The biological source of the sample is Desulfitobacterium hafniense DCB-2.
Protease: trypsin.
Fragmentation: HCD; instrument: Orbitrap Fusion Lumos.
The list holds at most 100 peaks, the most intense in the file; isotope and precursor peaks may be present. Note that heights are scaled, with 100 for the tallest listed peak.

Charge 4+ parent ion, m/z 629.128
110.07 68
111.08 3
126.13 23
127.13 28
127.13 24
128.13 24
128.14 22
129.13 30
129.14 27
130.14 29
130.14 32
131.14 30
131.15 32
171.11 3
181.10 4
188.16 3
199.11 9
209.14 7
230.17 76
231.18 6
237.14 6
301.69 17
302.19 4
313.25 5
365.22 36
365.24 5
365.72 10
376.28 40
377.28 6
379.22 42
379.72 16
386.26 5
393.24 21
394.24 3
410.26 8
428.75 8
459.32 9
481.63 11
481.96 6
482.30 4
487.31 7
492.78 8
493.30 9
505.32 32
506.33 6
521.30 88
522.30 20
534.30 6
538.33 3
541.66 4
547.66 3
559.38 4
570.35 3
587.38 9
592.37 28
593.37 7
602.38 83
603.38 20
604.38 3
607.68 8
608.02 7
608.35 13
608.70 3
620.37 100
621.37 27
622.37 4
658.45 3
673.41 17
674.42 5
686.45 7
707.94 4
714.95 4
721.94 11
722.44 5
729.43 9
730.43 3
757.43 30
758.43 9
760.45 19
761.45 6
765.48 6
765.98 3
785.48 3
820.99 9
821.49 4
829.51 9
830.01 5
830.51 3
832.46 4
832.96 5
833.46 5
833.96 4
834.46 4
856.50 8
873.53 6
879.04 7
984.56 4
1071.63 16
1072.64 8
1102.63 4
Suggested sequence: (+229.16)-YQVHVQTK(+229.16)PTLSAPEK(+229.16) [high]
Intensity explained: 90%
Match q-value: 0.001
Protein match: DNA primase (dnaG, B8FTY2)
Residues: 376-391
Species: Desulfitobacterium hafniense
Observed mass: 2512.483 Da
Order not fixed by the main ion series: P9-T10
Peak assignments: y1 +K(+229.16) 376.28; y2 +E 505.32; y3 +P 602.38; y3²⁺ 301.69; y4 +A 673.41; y5 +S 760.45; y6 +L 873.53; y8 +PT 1071.63; y9²⁺ +K(+229.16) 714.95; y10²⁺ +T 765.48; y11²⁺ +Q 829.51; y12²⁺ +V 879.04; b1 +(+229.16)-Y 393.24; b2 +Q 521.30; b3 +V 620.37; b4 +H 757.43; b4²⁺ 379.22; b5 +V 856.50; b5²⁺ 428.75; b6 +Q 984.56; b6²⁺ 492.78; b8²⁺ +TK(+229.16) 721.94; b8³⁺ 481.63; b10²⁺ +PT 820.99; b10³⁺ 547.66; y2-H2O 487.31; b7-H2O²⁺ 534.30; a1 365.24; a2 493.30; a3 592.37; a4 729.43; PT-CO internal 171.11; PT-H2O internal 181.10; PT internal 199.11; VH-CO internal 209.14; VH internal 237.14; TK(+229.16) internal 459.32; QTK(+229.16) internal 587.38; VQTK(+229.16) internal 686.45; imm. H 110.07; intact tag 230.17; tag reporter 126.13; tag reporter 127.13; tag reporter 127.13; tag reporter 128.13; tag reporter 128.14; tag reporter 129.13; tag reporter 129.14; tag reporter 130.14; tag reporter 130.14; tag reporter 131.14; tag reporter 131.15; imm. H+i 111.08; intact tag+i 231.18; y3²⁺+i 302.19; y1+i 377.28; b4²⁺+i 379.72; b1+i 394.24; b8³⁺+i 481.96; b8³⁺+2i 482.30; y2+i 506.33; b2+i 522.30; a3+i 593.37; y3+i 603.38; y3+2i 604.38; b3+i 621.37; b3+2i 622.37; y4+i 674.42; b8²⁺+i 722.44; a4+i 730.43; b4+i 758.43; y5+i 761.45; y10²⁺+i 765.98; b10²⁺+i 821.49; y11²⁺+i 830.01; y11²⁺+2i 830.51; y8+i 1072.64